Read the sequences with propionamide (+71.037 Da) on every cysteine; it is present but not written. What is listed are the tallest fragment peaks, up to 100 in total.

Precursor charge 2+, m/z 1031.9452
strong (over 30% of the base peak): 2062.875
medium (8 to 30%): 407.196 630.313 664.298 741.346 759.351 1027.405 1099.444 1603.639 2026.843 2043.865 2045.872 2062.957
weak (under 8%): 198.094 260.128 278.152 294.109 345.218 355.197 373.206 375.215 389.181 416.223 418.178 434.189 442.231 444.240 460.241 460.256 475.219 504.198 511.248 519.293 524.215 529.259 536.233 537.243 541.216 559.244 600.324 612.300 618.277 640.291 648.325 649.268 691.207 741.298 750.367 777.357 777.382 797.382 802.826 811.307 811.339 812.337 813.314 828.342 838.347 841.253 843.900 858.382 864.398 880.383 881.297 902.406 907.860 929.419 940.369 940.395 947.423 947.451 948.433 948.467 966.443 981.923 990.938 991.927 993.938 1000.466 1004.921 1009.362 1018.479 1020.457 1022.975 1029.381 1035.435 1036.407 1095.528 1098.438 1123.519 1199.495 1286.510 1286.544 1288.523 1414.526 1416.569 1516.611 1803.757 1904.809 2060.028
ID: SATLSSTESTASEM[Oxidation]QEEMK
Confidence: 0.99
Modifications: oxidation on M14
Molecular formula: C80H135N21O38S2
Error: +1.9 ppm
Intensity explained: 55%
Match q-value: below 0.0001
Order not shown by the fragments: S1-A2, M18-K19
Matched peaks:
278.152: y2 +MK
407.196: y3 +E
536.233: y4 +E
664.298: y5 +Q
811.339: y6 +M[Oxidation]
940.369: y7 +E
1027.405: y8 +S
1098.438: y9 +A
1199.495: y10 +T
1286.510: y11 +S
1516.611: y13 +TE
1603.639: y14 +S
1803.757: y16 +LS
1904.809: y17 +T
260.128: b3 +SAT
373.206: b4 +L
460.241: b5 +S
648.325: b7 +ST
777.357: b8 +E
864.398: b9 +S
1123.519: b12 +TAS
389.181: y3-H2O
541.216: y9-NH3 2+
355.197: b4-H2O
442.231: b5-H2O
529.259: b6-H2O
630.313: b7-H2O
759.351: b8-H2O
947.423: b10-H2O
1018.479: b11-H2O
2062.875: parent
812.337: y6 iso1

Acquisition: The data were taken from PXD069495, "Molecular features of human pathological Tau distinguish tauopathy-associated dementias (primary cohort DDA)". organism=Homo sapiens. Experimental condition: material: cerebral cortex; clinical group: Alzheimer disease; extract: sarkosyl-insoluble fraction. Protein cleavage by trypsin. Tandem mass spectra were obtained on timsTOF Pro.